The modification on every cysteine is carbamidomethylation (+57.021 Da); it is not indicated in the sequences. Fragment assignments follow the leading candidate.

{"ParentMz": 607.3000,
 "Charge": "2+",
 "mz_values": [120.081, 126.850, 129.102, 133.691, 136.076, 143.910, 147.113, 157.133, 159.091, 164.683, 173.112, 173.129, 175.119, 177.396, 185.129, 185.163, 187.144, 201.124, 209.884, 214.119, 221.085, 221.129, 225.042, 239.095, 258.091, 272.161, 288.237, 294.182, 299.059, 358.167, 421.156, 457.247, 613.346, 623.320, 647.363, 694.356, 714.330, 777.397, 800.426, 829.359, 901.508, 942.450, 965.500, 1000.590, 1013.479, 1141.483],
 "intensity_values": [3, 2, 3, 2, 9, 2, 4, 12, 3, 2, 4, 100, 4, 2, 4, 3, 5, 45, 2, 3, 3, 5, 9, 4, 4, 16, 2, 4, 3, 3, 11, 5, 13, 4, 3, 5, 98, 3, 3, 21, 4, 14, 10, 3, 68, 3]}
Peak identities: 147.113 y1 | 294.182 y2 | 457.247 y3 | 714.330 y5 | 829.359 y6 | 942.450 y7 | 1013.479 y8 | 201.124 b2 | 272.161 b3 | 129.102 y1-18 | 173.129 a2 | 157.133 int(IA-28) | 185.129 int(IA) | 258.091 int(PC) | 421.156 int(PCY) | 120.081 immonium F | 136.076 immonium Y
Peptide: SIALDPCYFK (very high)
PTMs: only the fixed ones
Mass error: +0.5 ppm
Intensity explained: 79%
Protein's organism: Trichoplusia ni
Neutral mass: 1212.585 Da
Order taken from the database: S1-I2, P6-C7

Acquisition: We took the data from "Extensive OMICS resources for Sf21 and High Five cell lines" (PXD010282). Species listed for the study: Spodoptera frugiperda and Trichoplusia ni. Conditions of this sample: strain: High Five; material: cells; extract: tryptic peptides, high pH reversed-phase prefractionated; method: MaxQuant Andromeda peak list, HCD FTMS. The peptides come from proteins digested with trypsin. Fragment m/z values are singly charged equivalents where a charge could be assigned, and as recorded otherwise.